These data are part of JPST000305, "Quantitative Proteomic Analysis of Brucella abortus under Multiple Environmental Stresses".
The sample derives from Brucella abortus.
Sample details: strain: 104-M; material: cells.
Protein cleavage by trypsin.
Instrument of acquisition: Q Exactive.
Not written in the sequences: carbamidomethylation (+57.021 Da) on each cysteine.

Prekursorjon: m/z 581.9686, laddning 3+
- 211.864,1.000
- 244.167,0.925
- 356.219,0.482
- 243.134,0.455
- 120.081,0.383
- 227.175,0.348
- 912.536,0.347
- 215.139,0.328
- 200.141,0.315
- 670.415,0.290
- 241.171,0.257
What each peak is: 120.081: imm(F), 244.167: y2, 356.219: internal IEI, 670.415: y6, 912.536: y8
Possible sequences:
1) M[Oxidation]EFPDPVIEIAIEPK: 0.60